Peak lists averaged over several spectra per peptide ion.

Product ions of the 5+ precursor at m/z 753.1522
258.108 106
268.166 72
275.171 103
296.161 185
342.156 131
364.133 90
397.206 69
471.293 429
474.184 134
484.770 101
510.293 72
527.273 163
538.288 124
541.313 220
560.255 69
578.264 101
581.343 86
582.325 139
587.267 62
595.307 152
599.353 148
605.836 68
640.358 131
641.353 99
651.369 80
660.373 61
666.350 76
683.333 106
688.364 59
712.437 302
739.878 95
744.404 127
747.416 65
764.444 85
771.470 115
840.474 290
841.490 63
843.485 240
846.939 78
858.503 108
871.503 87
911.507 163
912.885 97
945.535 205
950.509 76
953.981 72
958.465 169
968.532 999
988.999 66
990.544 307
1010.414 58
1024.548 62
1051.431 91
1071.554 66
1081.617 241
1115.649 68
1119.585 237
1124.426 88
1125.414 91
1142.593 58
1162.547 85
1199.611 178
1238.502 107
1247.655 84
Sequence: YSMPVPMMNIIN[Deamidated]GGEHADNN[Deamidated]VDIQEFMIQPVGAK [35%]; alternatively YSMPVPMMNIIN[Deamidated]GGEHADN[Deamidated]NVDIQEFMIQPVGAK [30%]; alternatively YSMPVPMMN[Deamidated]IIN[Deamidated]GGEHADNNVDIQEFMIQPVGAK [10%]; alternatively YSMPVPMMNIINGGEHADN[Deamidated]N[Deamidated]VDIQEFMIQPVGAK [5%]
Localization is not certain.
Protein match: Enolase (eno, P0A6P9); Position in protein: 144-177
Labelled peaks for the leading candidate: 275.171 (y3), 471.293 (y5), 599.353 (y6), 712.437 (y7), 843.485 (y8), 990.544 (y9), 1119.585 (y10), 1247.655 (y11), 578.264 (b5), 1051.431 (b9), 582.325 (y6-NH3), 364.133 (b3-H2O), 560.255 (b5-H2O), 474.184 (internal PMMN), 587.267 (internal PMMNI)

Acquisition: The sample was sourced from Escherichia coli. How were the ions fragmented? By HCD.